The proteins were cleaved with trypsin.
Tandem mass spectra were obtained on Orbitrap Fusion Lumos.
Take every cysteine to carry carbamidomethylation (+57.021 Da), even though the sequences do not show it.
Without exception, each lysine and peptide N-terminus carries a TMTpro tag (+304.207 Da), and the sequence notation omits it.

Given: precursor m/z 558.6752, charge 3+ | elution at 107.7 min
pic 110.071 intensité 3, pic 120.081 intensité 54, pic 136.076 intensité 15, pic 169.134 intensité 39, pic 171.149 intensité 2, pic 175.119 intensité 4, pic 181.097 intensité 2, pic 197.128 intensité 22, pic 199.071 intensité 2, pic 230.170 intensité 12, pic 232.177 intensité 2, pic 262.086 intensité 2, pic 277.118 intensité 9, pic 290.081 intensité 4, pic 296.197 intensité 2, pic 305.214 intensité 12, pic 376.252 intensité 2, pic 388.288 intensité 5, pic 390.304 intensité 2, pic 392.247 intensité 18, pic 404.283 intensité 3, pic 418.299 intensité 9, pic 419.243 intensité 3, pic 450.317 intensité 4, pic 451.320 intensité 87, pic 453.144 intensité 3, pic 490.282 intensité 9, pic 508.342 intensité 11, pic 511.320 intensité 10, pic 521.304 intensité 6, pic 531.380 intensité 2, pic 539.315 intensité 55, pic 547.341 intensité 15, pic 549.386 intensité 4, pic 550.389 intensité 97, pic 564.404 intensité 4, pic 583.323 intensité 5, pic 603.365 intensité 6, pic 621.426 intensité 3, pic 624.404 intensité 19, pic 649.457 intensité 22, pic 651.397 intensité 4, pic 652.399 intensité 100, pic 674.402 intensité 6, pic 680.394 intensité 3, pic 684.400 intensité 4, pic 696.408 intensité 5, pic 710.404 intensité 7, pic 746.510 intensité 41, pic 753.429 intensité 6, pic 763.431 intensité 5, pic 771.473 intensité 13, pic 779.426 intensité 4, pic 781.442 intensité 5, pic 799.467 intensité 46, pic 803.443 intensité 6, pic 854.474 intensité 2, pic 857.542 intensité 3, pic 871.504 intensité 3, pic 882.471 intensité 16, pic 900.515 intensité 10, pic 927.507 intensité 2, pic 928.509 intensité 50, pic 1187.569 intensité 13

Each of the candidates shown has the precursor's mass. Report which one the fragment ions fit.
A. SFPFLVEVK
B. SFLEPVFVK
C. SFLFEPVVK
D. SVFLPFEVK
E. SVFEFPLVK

It's C: SFLFEPVVK. Matched ions (b and y): 4 for A, 6 for B, 9 for C, 3 for D and 3 for E.

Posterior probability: 99%
Fragment assignments: {"y1": 451.320, "y2": 550.389, "y3": 649.457, "y4": 746.510, "b1": 392.247, "b2": 539.315, "b3": 652.399, "b4": 799.467, "b5": 928.509, "y5-H2O": 857.542, "b2-H2O": 521.304, "a2": 511.320, "a3": 624.404, "a4": 771.473, "a5": 900.515, "internal-PV-CO": 169.134, "internal-PV": 197.128, "internal-FE": 277.118, "internal-PVV": 296.197, "imm F": 120.081, "whole tag": 305.214}